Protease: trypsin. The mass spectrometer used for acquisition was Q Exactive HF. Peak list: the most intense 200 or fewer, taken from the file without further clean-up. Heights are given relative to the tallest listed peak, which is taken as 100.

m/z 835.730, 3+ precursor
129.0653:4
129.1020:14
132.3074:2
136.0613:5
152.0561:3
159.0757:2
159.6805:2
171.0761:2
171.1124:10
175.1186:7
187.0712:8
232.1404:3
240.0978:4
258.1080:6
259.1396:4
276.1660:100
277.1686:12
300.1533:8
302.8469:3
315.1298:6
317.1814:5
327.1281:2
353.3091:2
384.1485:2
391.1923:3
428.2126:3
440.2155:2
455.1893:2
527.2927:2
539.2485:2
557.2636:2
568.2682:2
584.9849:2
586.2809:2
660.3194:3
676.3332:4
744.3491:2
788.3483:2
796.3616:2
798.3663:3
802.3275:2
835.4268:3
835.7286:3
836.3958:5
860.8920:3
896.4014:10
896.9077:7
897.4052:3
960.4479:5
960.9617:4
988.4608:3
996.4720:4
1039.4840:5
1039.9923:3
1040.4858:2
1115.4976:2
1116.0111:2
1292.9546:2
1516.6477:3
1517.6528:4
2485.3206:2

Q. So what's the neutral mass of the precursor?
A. Multiplying (m/z − 1.00728) by 3 gives a neutral mass of 2504.168 Da.

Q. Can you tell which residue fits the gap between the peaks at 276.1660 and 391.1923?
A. The gap amounts to 115.0263; the matching residue is aspartate (D) at residue mass 115.0269.

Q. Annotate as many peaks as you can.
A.
- 175.12: y1
- 276.17: y2
- 391.19: y3
- 676.33: y5
- 539.25: y9^2
- 796.36: y13^2
- 860.89: y14^2
- 896.40: y15^2
- 960.45: y16^2
- 1039.48: y18^2
- 171.11: b2
- 300.15: b3
- 428.21: b4
- 586.28: b6
- 1115.50: b20^2
- 259.14: y2-NH3
- 788.35: y6-NH3
- 568.27: b6-H2O
- 835.73: precursor^3
- 159.08: int. SA
- 187.07: int. GE
- 240.10: int. EQ-H2O
- 258.11: int. EQ
- 315.13: int. GEQ
- 277.17: y2 M+1
- 896.91: y15^2 M+1
- 897.41: y15^2 M+2
- 1039.99: y18^2 M+1
- 1040.49: y18^2 M+2

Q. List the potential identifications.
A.
#1 LGEQSAKAEEQKEGNTEERDTR 99%

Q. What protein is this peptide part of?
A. La protein homolog (CNMCM8927_003781, A0AAN5YTS0, Aspergillus lentulus), residues 69 to 90; number of other genes with the same peptide: 1.

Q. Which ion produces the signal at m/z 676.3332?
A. The peak at m/z 676.3332 comes from y5, that is, the last 5 residues (ERDTR), charge 1+.

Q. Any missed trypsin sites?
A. The enzyme failed to cut after K7, K12 and R19, giving a count of 3.

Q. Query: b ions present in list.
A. b2, b3, b4, b6 and b20.